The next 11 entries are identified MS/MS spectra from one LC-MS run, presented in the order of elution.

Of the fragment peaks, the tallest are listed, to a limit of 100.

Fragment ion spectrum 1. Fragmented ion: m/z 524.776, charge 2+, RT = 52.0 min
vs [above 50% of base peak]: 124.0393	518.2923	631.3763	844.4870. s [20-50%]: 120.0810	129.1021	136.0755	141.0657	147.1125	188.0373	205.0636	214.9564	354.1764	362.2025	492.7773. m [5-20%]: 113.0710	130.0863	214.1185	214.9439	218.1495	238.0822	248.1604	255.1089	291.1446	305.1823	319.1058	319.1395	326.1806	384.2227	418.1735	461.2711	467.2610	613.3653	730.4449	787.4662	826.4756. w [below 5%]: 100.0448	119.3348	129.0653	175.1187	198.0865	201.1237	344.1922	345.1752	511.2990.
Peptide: GM[Oxidation]GGVLGVGSAK (prob. 99%)
Modified residues: oxidation on M2
Bonds covered: 10 of 11
Peak identities: 129.1021 [y1-H2O], 130.0863 [y1-NH3], 141.0657 [b2-CH4SO], 147.1125 [y1], 198.0865 [b3-CH4SO], 201.1237 [y2-NH3], 205.0636 [b2], 214.1185 [int GGV], 218.1495 [y2], 255.1089 [b4-CH4SO], 305.1823 [y3], 319.1058 [b4], 344.1922 [y4-H2O], 345.1752 [y4-NH3], 354.1764 [b5-CH4SO], 362.2025 [y4], 418.1735 [b5], 461.2711 [y5], 467.2610 [b6-CH4SO], 492.7773 [precursor-CH4SO²⁺], 518.2923 [y6], 613.3653 [y7-H2O], 631.3763 [y7], 730.4449 [y8], 787.4662 [y9], 826.4756 [y10-H2O], 844.4870 [y10]

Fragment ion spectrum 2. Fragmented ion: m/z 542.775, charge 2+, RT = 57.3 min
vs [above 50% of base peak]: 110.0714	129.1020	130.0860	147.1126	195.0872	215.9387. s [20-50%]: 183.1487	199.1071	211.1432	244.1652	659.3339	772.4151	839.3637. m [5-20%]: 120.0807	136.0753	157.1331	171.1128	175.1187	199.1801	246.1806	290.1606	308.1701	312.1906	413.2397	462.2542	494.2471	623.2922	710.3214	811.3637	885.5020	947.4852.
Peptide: HGLWESEVK (prob. 99%)
Modified residues: none
Bonds covered: 8 of 8
Peak identities: 110.0714 [imm(H)], 129.1020 [y1-H2O], 130.0860 [y1-NH3], 147.1126 [y1], 171.1128 [int GL], 195.0872 [b2], 246.1806 [y2], 290.1606 [b3-H2O], 308.1701 [b3], 462.2542 [y4], 494.2471 [b4], 623.2922 [b5], 710.3214 [b6], 839.3637 [b7], 947.4852 [y8]

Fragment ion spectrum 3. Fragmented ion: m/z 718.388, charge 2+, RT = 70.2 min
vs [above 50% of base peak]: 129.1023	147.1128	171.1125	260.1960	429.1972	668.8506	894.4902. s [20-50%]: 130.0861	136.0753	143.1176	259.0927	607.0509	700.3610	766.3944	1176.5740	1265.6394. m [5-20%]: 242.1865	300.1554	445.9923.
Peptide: VAEEIKDEYVLK (prob. 99%)
Modified residues: none
Bonds covered: 8 of 11
Peak identities: 129.1023 [y1-H2O], 130.0861 [y1-NH3], 136.0753 [imm(Y)], 143.1176 [a2], 147.1128 [y1], 171.1125 [b2], 242.1865 [y2-H2O], 259.0927 [int EE], 260.1960 [y2], 300.1554 [b3], 429.1972 [b4], 668.8506 [y11²⁺], 766.3944 [y6], 894.4902 [y7], 1176.5740 [b10]

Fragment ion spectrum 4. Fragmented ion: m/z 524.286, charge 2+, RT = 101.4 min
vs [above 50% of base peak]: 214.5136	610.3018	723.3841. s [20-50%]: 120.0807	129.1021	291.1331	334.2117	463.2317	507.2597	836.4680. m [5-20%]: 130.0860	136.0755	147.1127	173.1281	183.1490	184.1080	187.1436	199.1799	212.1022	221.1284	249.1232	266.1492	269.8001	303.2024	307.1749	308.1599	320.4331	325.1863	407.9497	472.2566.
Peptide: NPLIFC[Carbamidomethyl]GVK (prob. 99%)
Modified residues: carbamidomethylation on C6
Bonds covered: 6 of 8
Peak identities: 120.0807 [imm(F)], 129.1021 [y1-H2O], 130.0860 [y1-NH3], 147.1127 [y1], 184.1080 [a2], 212.1022 [b2], 303.2024 [y3], 307.1749 [b3-H2O], 308.1599 [b3-NH3], 325.1863 [b3], 463.2317 [y4], 610.3018 [y5], 723.3841 [y6], 836.4680 [y7]

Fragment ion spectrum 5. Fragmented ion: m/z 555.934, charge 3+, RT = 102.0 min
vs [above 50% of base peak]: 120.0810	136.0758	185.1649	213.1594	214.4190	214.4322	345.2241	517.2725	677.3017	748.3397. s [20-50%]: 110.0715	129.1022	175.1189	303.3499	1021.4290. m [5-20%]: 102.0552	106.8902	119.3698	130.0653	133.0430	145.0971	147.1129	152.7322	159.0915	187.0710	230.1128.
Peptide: LVVADFGSEAC[Carbamidomethyl]GDAVR (prob. 90%)
Modified residues: carbamidomethylation on C11
Bonds covered: 7 of 15
Peak identities: 102.0552 [imm(E)], 120.0810 [imm(F)], 133.0430 [imm(C(cam))], 175.1189 [y1], 185.1649 [a2], 187.0710 [int AD], 213.1594 [b2], 345.2241 [y3], 517.2725 [y5], 677.3017 [y6], 748.3397 [y7], 1021.4290 [y10]

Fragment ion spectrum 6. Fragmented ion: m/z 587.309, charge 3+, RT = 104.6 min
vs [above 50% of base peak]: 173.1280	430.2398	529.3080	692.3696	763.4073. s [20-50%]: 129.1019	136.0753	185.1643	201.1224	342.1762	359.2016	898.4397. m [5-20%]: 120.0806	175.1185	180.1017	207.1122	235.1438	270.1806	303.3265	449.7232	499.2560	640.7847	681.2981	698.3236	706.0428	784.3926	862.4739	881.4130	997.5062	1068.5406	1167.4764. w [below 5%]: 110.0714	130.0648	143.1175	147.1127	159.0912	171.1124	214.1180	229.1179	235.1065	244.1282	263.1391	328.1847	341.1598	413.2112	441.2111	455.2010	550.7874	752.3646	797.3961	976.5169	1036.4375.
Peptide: SLDKGPWNVAYVAPSR (prob. 99%)
Modified residues: none
Bonds covered: 9 of 15
Peak identities: 136.0753 [imm(Y)], 143.1175 [int VA-CO], 159.0912 [imm(W)], 171.1124 [int VA], 173.1280 [a2], 175.1185 [y1], 201.1224 [b2], 207.1122 [y4-NH3²⁺], 214.1180 [int NV], 229.1179 [int LD], 235.1065 [int AY], 235.1438 [int YV-CO], 244.1282 [int DK], 263.1391 [int YV], 341.1598 [int GPW], 342.1762 [y3-NH3], 359.2016 [y3], 413.2112 [y4-NH3], 430.2398 [y4], 441.2111 [b8-NH3²⁺], 449.7232 [b8²⁺], 455.2010 [int GPWN], 499.2560 [b9²⁺], 529.3080 [y5], 692.3696 [y6], 763.4073 [y7], 784.3926 [b7], 862.4739 [y8], 881.4130 [b8-NH3], 898.4397 [b8], 976.5169 [y9], 997.5062 [b9], 1068.5406 [b10]

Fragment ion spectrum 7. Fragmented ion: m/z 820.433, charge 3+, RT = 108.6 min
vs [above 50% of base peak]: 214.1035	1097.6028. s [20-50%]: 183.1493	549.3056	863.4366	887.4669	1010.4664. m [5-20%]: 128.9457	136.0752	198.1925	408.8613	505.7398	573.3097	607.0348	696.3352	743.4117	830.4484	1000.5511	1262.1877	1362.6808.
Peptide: LENAGAHAVM[Oxidation]PLAAPIGSGLGVQNR (prob. 90%)
Modified residues: oxidation on M10
Bonds covered: 8 of 24
Peak identities: 505.7398 [b10²⁺], 549.3056 [y11²⁺], 573.3097 [y5], 743.4117 [y7], 830.4484 [y8], 863.4366 [b9], 887.4669 [y9], 1000.5511 [y10], 1010.4664 [b10], 1097.6028 [y11], 1362.6808 [b14]

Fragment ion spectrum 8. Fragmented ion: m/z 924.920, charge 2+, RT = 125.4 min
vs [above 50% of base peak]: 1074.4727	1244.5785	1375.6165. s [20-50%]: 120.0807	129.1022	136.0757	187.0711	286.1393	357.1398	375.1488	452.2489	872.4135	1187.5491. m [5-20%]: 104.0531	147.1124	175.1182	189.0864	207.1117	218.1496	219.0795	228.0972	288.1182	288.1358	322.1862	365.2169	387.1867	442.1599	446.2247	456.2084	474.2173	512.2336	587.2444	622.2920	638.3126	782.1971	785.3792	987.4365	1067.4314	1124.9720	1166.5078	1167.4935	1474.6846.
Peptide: STGEVMGISDSFGESFAK (prob. 99%)
Modified residues: none
Bonds covered: 14 of 17
Peak identities: 104.0531 [imm(M)], 120.0807 [imm(F)], 129.1022 [y1-H2O], 147.1124 [y1], 187.0711 [int GE], 189.0864 [b2], 218.1496 [y2], 228.0972 [b3-H2O], 286.1393 [int GEV], 288.1182 [int TGE], 288.1358 [int VMG], 357.1398 [b4-H2O], 365.2169 [y3], 375.1488 [b4], 387.1867 [int TGEV], 446.2247 [a5], 452.2489 [y4], 456.2084 [b5-H2O], 474.2173 [b5], 587.2444 [b6-H2O], 638.3126 [y6], 785.3792 [y7], 872.4135 [y8], 987.4365 [y9], 1074.4727 [y10], 1187.5491 [y11], 1244.5785 [y12], 1375.6165 [y13], 1474.6846 [y14]

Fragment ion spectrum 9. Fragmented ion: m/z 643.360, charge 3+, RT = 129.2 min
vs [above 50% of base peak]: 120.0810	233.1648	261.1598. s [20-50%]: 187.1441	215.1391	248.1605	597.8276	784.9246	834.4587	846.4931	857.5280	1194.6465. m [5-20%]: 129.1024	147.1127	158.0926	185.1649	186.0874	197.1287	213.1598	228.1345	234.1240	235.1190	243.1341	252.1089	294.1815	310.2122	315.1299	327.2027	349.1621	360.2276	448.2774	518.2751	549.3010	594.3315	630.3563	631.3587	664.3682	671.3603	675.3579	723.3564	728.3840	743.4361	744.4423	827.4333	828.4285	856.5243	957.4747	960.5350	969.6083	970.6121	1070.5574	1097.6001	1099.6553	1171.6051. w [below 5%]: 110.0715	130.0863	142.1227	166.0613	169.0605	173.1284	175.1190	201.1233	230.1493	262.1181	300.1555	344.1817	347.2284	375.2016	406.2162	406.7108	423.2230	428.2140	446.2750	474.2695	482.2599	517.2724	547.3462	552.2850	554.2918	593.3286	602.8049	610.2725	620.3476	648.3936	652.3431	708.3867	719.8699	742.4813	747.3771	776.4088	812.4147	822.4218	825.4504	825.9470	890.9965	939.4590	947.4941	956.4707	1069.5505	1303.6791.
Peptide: FLVLNFPHNPTTVTVTK (prob. 99%)
Modified residues: none
Bonds covered: 15 of 16
Peak identities: 110.0715 [imm(H)], 120.0810 [imm(F)], 129.1024 [y1-H2O], 130.0863 [y1-NH3], 147.1127 [y1], 173.1284 [int TV-CO], 185.1649 [int LV-CO], 201.1233 [int TV], 213.1598 [int LV], 228.1345 [int LN], 230.1493 [y2-H2O], 233.1648 [a2], 234.1240 [int NF-CO], 235.1190 [int PH], 248.1605 [y2], 252.1089 [int HN], 261.1598 [b2], 262.1181 [int NF], 300.1555 [int PTT], 327.2027 [int VLN], 347.2284 [y3], 349.1621 [int PHN], 360.2276 [b3], 375.2016 [int LNF], 448.2774 [y4], 474.2695 [int VLNF], 547.3462 [y5], 549.3010 [y10²⁺], 597.8276 [y11²⁺], 648.3936 [y6], 671.3603 [y12²⁺], 719.8699 [y13-NH3²⁺], 728.3840 [y13²⁺], 776.4088 [y14-NH3²⁺], 784.9246 [y14²⁺], 825.4504 [y15-H2O²⁺], 825.9470 [y15-NH3²⁺], 834.4587 [y15²⁺], 846.4931 [y8], 890.9965 [y16²⁺], 960.5350 [y9], 1097.6001 [y10], 1194.6465 [y11]
Likely co-fragmented peptide: ITLEYAGIEFK (2+), giving 215.1391 [b2], 294.1815 [y2], 423.2230 [y3], 593.3286 [y5], 664.3682 [y6], 827.4333 [y7], 956.4707 [y8], 1069.5505 [y9]

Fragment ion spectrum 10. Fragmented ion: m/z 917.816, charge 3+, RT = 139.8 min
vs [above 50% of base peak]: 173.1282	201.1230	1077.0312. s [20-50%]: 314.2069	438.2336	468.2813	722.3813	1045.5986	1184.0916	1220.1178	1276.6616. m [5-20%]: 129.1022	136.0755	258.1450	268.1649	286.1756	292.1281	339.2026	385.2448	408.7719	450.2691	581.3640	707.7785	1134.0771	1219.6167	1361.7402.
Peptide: TVIATIGDSTFFHSGTAPLINAVYQK (prob. 90%)
Modified residues: none
Bonds covered: 8 of 25
Peak identities: 129.1022 [y1-H2O], 136.0755 [imm(Y)], 173.1282 [a2], 201.1230 [b2], 258.1450 [y2-NH3], 268.1649 [int IAT-H2O], 286.1756 [int IAT], 292.1281 [int YQ], 314.2069 [b3], 385.2448 [b4], 438.2336 [y3], 468.2813 [b5-H2O], 581.3640 [b6-H2O], 722.3813 [y6], 1045.5986 [y9], 1077.0312 [y20²⁺], 1184.0916 [y22²⁺], 1219.6167 [y23²⁺], 1220.1178 [y23²⁺ iso1], 1361.7402 [y13]

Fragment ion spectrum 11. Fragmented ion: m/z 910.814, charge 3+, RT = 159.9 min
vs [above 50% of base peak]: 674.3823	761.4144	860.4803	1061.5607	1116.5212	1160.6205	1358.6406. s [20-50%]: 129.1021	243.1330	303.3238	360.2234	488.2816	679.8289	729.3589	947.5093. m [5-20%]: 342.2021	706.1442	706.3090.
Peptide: KALEEMDEGILEVLVNSVSSVQNVK (prob. 90%)
Modified residues: none
Bonds covered: 11 of 24
Peak identities: 129.1021 [y1-H2O], 243.1330 [int LE], 342.2021 [int LEV], 360.2234 [y3], 488.2816 [y4], 674.3823 [y6], 679.8289 [b12²⁺], 729.3589 [b13²⁺], 761.4144 [y7], 860.4803 [y8], 947.5093 [y9], 1061.5607 [y10], 1116.5212 [b10], 1160.6205 [y11], 1358.6406 [b12]

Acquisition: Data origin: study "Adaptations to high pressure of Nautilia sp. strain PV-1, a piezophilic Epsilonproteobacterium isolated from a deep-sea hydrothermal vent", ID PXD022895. The sample derives from Nautilia sp. PV-1. Experimental condition: strain: PV-1; material: cells; genome: NZ_CP026530. Protease used: trypsin. Instrument for these spectra: Q Exactive HF.